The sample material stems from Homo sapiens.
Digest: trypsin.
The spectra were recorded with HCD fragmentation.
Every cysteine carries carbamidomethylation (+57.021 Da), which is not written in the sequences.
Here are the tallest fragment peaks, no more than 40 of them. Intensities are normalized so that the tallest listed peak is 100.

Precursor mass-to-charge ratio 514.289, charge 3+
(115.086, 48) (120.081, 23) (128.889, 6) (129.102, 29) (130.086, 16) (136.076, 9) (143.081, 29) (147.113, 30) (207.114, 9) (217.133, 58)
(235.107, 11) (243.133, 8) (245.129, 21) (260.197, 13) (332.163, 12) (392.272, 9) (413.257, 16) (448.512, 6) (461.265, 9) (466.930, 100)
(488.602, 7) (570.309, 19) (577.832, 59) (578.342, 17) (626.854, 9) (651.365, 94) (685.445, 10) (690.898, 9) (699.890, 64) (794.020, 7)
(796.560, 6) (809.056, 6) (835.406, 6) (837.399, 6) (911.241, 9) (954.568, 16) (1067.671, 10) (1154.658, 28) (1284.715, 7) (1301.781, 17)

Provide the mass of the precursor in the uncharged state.
1539.845 Da; that is (m/z − 1.00728) times 3.

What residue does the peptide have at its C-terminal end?
K (lysine).

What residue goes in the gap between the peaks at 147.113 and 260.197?
The gap equals 113.084 and corresponds to leucine or isoleucine (L/I), which has a residue mass of 113.084.

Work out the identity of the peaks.
466.930 [y11 3+], 651.365 [y10 2+], 699.890 [y11 2+], 577.832 [y9 2+], 217.133 [int PF-CO], 115.086 [a2], 147.113 [y1], 129.102 [y1-H2O], 143.081 [b2], 1154.658 [y9], 120.081 [immonium F], 245.129 [int PF], 413.257 [y6 2+], 130.086 [y1-NH3], 260.197 [y2], 332.163 [int PFS], 235.107 [int FS], 136.076 [immonium Y], 207.114 [int FS-CO], 243.133 [int LE]

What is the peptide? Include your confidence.
- AAPFSLEYRVFLK (confidence 0.99)